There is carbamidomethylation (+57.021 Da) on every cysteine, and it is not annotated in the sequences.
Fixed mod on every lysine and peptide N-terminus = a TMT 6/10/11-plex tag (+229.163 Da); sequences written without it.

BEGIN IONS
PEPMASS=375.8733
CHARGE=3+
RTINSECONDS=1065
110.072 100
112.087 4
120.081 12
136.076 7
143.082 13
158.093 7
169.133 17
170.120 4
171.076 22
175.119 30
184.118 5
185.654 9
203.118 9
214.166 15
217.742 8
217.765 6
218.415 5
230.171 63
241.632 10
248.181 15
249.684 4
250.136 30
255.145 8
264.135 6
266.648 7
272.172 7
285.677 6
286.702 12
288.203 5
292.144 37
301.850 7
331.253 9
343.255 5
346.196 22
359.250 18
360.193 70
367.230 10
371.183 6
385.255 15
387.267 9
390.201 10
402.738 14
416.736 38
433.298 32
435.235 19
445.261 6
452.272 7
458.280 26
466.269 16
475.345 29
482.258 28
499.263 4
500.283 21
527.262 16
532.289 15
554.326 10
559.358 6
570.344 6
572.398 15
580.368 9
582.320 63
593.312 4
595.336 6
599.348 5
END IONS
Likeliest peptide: CHVDLPR (firm, 99%)
Chemical formula: C45[13C]4H81N14[15N]O13S
Matched intensity: 41%
Cleavages seen: 6 of 6
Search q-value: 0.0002
Explained peaks: 110.072 H immonium; 112.087 R-NH3 immonium; 158.093 y1-NH3; 175.119 y1; 230.171 cleaved tag; 255.145 y2-NH3; 264.135 b2(2+); 272.172 y2; 360.193 y6-NH3(2+); 371.183 b4(2+); 385.255 y3; 390.201 b1; 499.263 a2; 500.283 y4; 527.262 b2; 582.320 y5-NH3; 599.348 y5

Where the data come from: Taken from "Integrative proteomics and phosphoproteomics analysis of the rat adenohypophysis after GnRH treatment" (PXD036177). Sample from Rattus norvegicus. Adenohypophysis lysed in 8 M urea, reduced, alkylated, trypsin digested, TMT labelled, high-pH reverse-phase fractionated, IMAC phosphopeptide enrichment; EASY-nLC 1200 nanoLC coupled to Q Exactive HF-X, DDA, MaxQuant. Conditions of this sample: material: adenohypophysis; multiplexed conditions: negative control and GnRH (gonadorelin) treated. Digestion of the proteins employed trypsin. Method used for fragmentation: HCD.